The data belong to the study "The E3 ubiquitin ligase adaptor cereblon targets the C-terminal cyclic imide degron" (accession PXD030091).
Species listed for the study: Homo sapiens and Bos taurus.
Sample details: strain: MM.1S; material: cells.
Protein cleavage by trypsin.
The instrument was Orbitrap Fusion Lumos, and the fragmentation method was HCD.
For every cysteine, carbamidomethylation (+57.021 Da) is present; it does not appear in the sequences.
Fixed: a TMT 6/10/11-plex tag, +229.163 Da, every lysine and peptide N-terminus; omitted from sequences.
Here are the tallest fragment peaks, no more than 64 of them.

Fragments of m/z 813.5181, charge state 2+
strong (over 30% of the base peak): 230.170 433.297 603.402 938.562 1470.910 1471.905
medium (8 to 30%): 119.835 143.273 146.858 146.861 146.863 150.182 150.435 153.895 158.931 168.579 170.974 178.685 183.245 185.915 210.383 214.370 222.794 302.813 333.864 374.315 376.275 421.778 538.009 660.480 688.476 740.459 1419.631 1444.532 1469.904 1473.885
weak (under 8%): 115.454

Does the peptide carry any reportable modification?
No, there is none to report.

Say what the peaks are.
  230.170 intact tag
  376.275 y1+
  433.297 y2+
  603.402 y4+
  660.480 a2+
  688.476 b2+
  740.459 y5+
  938.562 y7+

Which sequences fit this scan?
TKPTHGIGK
Confidence in the match: 0.99